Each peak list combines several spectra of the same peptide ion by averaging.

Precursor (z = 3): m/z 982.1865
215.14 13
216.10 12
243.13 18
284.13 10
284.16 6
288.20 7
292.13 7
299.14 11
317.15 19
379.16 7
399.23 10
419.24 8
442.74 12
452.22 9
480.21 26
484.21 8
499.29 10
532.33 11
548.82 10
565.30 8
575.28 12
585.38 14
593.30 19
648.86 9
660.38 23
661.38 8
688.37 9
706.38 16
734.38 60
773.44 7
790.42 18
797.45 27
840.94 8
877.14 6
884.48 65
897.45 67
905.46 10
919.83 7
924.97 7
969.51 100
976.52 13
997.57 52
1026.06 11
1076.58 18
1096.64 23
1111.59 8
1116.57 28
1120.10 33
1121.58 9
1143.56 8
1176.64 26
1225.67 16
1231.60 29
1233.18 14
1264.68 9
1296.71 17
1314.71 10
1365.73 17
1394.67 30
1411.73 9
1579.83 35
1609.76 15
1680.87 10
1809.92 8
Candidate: TSQYLLSTLKETPADAEVISHQLMLR
Chance of being right: 99%
Other candidates: nothing close
Modifications: none | Backbone bonds with an ion: 21 of 25 | Source protein: Proline--tRNA ligase (proS, P16659) | Position in protein: 3-28
Peak identities:
| m/z | ion |
|---|---|
| 288.20 | y2 |
| 419.24 | y3 |
| 532.33 | y4 |
| 660.38 | y5 |
| 797.45 | y6 |
| 399.23 | y6++ |
| 884.48 | y7 |
| 442.74 | y7++ |
| 997.57 | y8 |
| 499.29 | y8++ |
| 1096.64 | y9 |
| 548.82 | y9++ |
| 1225.67 | y10 |
| 1296.71 | y11 |
| 648.86 | y11++ |
| 1411.73 | y12 |
| 1579.83 | y14 |
| 790.42 | y14++ |
| 1680.87 | y15 |
| 840.94 | y15++ |
| 1809.92 | y16 |
| 905.46 | y16++ |
| 969.51 | y17++ |
| 1026.06 | y18++ |
| 1076.58 | y19++ |
| 1120.10 | y20++ |
| 1176.64 | y21++ |
| 1233.18 | y22++ |
| 1314.71 | y23++ |
| 317.15 | b3 |
| 480.21 | b4 |
| 593.30 | b5 |
| 706.38 | b6 |
| 1264.68 | b11 |
| 1365.73 | b12 |
| 924.97 | b17++ |
| 1111.59 | y20-NH3++ |
| 299.14 | b3-H2O |
| 575.28 | b5-H2O |
| 688.37 | b6-H2O |
| 452.22 | a4 |
| 565.30 | a5 |
| 976.52 | precursor-NH3+++ |
| 215.14 | int. TL |
| 216.10 | int. SQ |
| 284.13 | int. PAD |
| 292.13 | int. QY |
| 379.16 | int. SQY |
| 484.21 | int. PADAE |

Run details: Material from Escherichia coli was analysed. Ion dissociation was performed by HCD.